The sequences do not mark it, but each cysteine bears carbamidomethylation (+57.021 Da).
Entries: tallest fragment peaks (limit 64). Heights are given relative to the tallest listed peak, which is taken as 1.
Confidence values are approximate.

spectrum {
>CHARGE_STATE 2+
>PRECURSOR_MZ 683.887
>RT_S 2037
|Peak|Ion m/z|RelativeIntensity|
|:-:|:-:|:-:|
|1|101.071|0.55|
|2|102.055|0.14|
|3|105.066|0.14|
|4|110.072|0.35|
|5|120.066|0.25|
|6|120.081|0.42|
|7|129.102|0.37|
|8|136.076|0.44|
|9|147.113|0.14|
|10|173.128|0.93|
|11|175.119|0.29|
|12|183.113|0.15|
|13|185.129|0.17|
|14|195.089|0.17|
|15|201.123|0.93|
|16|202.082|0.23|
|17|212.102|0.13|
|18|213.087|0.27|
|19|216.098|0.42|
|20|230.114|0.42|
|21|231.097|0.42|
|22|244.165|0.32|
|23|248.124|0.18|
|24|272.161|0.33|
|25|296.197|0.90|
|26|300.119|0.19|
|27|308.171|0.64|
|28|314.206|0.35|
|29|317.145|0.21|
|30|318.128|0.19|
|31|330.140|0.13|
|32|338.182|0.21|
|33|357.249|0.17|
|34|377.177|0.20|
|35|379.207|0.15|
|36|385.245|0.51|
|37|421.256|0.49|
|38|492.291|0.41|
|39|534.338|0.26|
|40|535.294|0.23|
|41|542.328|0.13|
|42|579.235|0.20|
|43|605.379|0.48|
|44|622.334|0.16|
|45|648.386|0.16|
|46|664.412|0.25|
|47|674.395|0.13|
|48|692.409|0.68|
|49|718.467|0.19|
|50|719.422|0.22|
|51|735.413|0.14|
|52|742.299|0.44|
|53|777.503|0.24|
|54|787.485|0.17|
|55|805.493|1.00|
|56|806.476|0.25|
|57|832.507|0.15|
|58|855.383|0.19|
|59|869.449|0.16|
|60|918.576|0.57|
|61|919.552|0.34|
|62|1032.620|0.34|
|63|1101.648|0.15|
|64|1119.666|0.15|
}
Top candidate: LSLAIGHLINSQT
Estimated probability: 0.99
Close rivals: none close
PTMs: none; Share of listed intensity explained: 64%; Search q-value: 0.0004; Observed mass: 1365.759 Da; Stretches of unproven order: L1-S2, G6-H7
What each peak is: Q immonium = 101.071, y1-H2O = 102.055, H immonium = 110.072, y1 = 120.066, a2 = 173.128, b2-H2O = 183.113, int. LA = 185.129, int. GH = 195.089, b2 = 201.123, int. NS = 202.082, int. SQ = 216.098, y2-H2O = 230.114, y2-NH3 = 231.097, y2 = 248.124, int. SLA = 272.161, b3-H2O = 296.197, int. IGH = 308.171, b3 = 314.206, y3-H2O = 317.145, y3-NH3 = 318.128, int. NSQ = 330.140, a4 = 357.249, int. AIGH = 379.207, b4 = 385.245, int. IGHL = 421.256, a7 = 664.412, b7-H2O = 674.395, b7 = 692.409, a8 = 777.503, b8-H2O = 787.485, b8 = 805.493, y8 = 869.449, b9 = 918.576, b10 = 1032.620, b11-H2O = 1101.648

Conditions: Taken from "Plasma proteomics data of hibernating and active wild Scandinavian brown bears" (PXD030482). Species: Ursus arctos arctos. The sample: material: blood plasma (EDTA); extract: 50K MWCO filter permeate. Peptides were generated by digestion with trypsin. Peptides were fragmented with HCD and the spectra were recorded on Q Exactive HF.